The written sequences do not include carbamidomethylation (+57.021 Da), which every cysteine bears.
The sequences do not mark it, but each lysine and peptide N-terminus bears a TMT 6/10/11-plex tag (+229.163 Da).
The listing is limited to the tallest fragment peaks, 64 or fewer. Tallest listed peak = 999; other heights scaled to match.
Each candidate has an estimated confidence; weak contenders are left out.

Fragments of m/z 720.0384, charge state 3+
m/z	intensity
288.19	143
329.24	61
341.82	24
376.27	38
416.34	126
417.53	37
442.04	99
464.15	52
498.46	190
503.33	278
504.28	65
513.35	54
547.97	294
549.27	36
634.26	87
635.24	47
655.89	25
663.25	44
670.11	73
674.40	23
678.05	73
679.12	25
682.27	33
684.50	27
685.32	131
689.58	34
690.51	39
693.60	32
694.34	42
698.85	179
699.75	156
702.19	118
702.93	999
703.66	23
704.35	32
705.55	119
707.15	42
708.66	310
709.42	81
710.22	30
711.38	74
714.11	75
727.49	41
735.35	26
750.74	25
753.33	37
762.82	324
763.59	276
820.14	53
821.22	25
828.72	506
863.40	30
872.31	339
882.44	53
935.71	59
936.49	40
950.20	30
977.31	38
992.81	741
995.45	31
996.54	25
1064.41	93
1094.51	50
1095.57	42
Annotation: 288.19 (y2) | 329.24 (b1) | 416.34 (y3) | 417.53 (y3 iso1) | 442.04 (b6(2+)) | 498.46 (b7(2+)) | 503.33 (y4) | 504.28 (y4 iso1) | 547.97 (b8(2+)) | 634.26 (y5) | 635.24 (y5 iso1) | 682.27 (b4) | 702.93 (y12(2+)) | 705.55 (y6) | 727.49 (b11(2+)) | 753.33 (b5) | 762.82 (b12(2+)) | 828.72 (b13(2+)) | 872.31 (b14(2+)) | 882.44 (b6) | 992.81 (b16(2+)) | 995.45 (b7) | 1064.41 (y9) | 1094.51 (b8) | 1095.57 (b8 iso1)
Peptide candidates:
1) VPQQAELVDEDAMSQIR (confidence 90%)
Modified residues: only the fixed ones | Formula: C88[13C]4H153N24[15N]O32S | Share of listed intensity explained: 66% | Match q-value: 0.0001 | Protein match: Katanin p80 WD40 repeat-containing subunit B1 (Katnb1, Q8BG40) | Position in protein: 479-495 | Order not fixed by the main ion series: P2-Q4, D9-D11

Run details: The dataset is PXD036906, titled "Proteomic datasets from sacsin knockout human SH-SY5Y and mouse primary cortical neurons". Sample origin: Mus musculus. Digestion protease: trypsin. Fragmentation method: CID. The fragment scans are low resolution (about ±0.5 m/z).